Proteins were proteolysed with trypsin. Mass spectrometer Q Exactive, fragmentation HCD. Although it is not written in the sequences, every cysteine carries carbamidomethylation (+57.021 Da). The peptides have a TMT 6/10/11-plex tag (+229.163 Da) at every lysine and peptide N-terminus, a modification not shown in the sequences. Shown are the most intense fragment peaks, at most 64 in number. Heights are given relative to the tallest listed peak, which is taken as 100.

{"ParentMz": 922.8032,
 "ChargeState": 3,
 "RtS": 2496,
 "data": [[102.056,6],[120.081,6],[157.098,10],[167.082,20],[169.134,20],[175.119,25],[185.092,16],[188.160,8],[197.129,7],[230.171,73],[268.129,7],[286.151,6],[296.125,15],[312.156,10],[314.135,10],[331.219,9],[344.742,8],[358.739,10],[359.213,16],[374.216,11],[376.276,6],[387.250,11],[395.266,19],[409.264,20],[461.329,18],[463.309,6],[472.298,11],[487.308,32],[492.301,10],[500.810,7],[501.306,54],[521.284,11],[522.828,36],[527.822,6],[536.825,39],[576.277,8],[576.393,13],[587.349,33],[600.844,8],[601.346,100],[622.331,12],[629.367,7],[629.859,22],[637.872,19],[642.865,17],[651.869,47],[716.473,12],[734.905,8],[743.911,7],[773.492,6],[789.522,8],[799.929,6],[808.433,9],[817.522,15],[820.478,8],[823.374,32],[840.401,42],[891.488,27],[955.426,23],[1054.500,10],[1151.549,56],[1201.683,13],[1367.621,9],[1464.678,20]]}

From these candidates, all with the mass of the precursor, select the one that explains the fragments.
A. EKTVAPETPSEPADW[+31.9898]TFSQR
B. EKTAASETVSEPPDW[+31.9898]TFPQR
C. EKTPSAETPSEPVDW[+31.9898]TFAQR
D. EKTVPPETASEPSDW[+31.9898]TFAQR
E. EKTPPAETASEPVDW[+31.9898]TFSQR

C, sequence EKTPSAETPSEPVDW[+31.9898]TFAQR.

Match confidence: 0.90
Labelled peaks:
y1	175.12
y3	374.22
y4	521.28
y5	622.33
y6	840.40
y7	955.43
y8	1054.50
y9	1151.55
y9++	576.28
y11	1367.62
y12	1464.68
b1	359.21
b2	716.47
b2++	358.74
b3	817.52
b3++	409.26
b5++	501.31
b6++	536.83
b7	1201.68
b7++	601.35
b8++	651.87
b10++	743.91
b11++	808.43
y2-NH3	286.15
y6-NH3	823.37
b5-H2O++	492.30
b6-H2O++	527.82
b8-H2O++	642.87
b10-H2O++	734.91
a1	331.22
a3	789.52
int PS-CO	157.10
int PS-H2O	167.08
int PV-CO	169.13
int PS	185.09
int PV	197.13
int PSE-H2O	296.13
int PVD	312.16
int PSE	314.14
imm(E)	102.06
imm(F)	120.08
whole tag	230.17